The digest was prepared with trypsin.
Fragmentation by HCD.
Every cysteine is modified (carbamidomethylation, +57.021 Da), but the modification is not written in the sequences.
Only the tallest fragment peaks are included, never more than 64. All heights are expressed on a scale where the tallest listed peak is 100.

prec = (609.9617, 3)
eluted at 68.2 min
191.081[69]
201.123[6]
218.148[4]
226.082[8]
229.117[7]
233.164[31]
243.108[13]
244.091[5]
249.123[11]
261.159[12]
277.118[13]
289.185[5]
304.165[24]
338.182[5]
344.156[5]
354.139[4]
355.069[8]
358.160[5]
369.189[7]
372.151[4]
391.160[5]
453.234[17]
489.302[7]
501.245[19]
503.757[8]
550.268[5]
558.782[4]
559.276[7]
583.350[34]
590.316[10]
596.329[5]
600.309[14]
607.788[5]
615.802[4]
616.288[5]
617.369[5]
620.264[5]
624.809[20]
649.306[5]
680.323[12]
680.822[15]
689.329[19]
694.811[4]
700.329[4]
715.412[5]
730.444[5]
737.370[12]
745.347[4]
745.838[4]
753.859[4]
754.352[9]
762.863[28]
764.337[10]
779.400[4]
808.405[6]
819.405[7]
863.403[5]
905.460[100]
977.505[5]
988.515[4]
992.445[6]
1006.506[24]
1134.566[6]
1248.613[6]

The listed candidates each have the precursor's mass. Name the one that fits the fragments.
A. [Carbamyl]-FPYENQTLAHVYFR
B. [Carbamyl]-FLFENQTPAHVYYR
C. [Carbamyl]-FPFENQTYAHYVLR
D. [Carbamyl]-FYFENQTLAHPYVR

The answer is [Carbamyl]-FLFENQTPAHVYYR, option B.

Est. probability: 0.99
Fragment ions: 905.460 = y7+, 191.081 = b1+, 233.164 = internal LF-CO, 762.863 = y12++, 304.165 = b2+, 1006.506 = y8+, 624.809 = y10++, 501.245 = y3+, 689.329 = y11++, 453.234 = y7++, 680.822 = y11-NH3++, 600.309 = y4+, 243.108 = internal NQ, 277.118 = internal FE, 261.159 = internal LF, 680.323 = y11-H2O++, 737.370 = y5+, 249.123 = internal FE-CO, 754.352 = y12-NH3++, 503.757 = y8++, 226.082 = internal EN-H2O, 559.276 = y9-NH3++, 819.405 = y13++, 369.189 = y5++, 1248.613 = y10+, 808.405 = y6+, 1134.566 = y9+, 344.156 = internal NQT, 338.182 = y2+, 244.091 = internal EN, 391.160 = internal FEN, 616.288 = y10-NH3++, 354.139 = internal ENQ-H2O, 558.782 = y9-H2O++, 372.151 = internal ENQ, 753.859 = y12-H2O++, 615.802 = y10-H2O++